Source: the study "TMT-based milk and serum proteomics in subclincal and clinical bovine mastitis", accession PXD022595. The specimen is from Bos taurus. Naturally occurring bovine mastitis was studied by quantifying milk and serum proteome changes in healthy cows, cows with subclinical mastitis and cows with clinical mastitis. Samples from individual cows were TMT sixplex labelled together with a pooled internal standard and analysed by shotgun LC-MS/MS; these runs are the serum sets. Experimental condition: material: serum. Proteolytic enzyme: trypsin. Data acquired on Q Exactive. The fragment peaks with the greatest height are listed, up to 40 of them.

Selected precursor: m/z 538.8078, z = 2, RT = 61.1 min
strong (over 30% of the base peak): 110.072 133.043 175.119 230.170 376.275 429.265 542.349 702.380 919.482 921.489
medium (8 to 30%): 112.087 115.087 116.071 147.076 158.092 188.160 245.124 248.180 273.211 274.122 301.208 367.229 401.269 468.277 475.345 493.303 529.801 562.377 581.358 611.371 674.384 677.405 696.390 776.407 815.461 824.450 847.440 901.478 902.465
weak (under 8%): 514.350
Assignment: (tmt)-AGALC(cam)LSR (very high)
PTMs: a TMT 6/10/11-plex tag on the N-terminus and carbamidomethylation on C5
Formula: C42[13C]4H82N13[15N]O13S
Precursor error: -0.1 ppm
Cleavages seen: 6 of 7
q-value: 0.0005
Protein match: Alpha-2-macroglobulin (A2M, Q7SIH1)
Protein's organism: Bos taurus
Neutral mass: 1075.601 Da
Fragment matches: immonium R-NH3 (112.087), immonium C(cam) (133.043), y1-NH3 (158.092), y1 (175.119), tag ion (230.170), y2-NH3 (245.124), a1 (273.211), b1 (301.208), a3 (401.269), b3 (429.265), prec-H2O^2 (529.801), b4 (542.349), a5 (674.384), b5 (702.380), y7 (776.407), b6 (815.461)